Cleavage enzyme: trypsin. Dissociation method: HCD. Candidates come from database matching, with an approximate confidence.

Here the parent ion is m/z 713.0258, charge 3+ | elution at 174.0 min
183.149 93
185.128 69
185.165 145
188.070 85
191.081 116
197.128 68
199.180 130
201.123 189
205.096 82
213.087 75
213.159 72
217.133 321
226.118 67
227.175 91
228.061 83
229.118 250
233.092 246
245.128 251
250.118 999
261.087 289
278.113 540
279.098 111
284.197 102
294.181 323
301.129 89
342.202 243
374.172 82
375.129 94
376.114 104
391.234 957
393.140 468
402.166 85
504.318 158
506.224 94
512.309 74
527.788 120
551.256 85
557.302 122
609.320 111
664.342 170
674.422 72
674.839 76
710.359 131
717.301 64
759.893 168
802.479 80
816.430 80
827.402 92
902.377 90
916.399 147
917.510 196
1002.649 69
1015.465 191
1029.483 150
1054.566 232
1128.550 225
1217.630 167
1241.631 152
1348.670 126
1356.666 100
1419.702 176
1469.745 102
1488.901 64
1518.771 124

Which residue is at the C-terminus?
That is lysine (K).

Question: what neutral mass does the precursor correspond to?
A neutral mass of 2136.056 Da follows from (m/z − 1.00728) × 3.

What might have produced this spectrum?
NYDLIVAMYHDQGLLPFK
P(correct): 90%
Could also be: none close

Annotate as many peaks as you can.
{"y2": 294.181, "y3": 391.234, "y4": 504.318, "y6": 674.422, "y7": 802.479, "y8": 917.510, "y9": 1054.566, "y9^2+": 527.788, "y10": 1217.630, "y10^2+": 609.320, "y11": 1348.670, "y11^2+": 674.839, "y12": 1419.702, "y12^2+": 710.359, "y13": 1518.771, "y13^2+": 759.893, "y14^2+": 816.430, "b2": 278.113, "b3": 393.140, "b4": 506.224, "b2-NH3": 261.087, "b3-H2O": 375.129, "b3-NH3": 376.114, "a2": 250.118, "internal IV-CO": 185.165, "internal LI-CO": 199.180, "internal DL-CO": 201.123, "internal IV": 213.159, "internal PF-CO": 217.133, "internal LI": 227.175, "internal DL": 229.118, "internal PF": 245.128, "internal YD": 279.098, "internal IVA": 284.197, "internal YH": 301.129, "internal DLI": 342.202}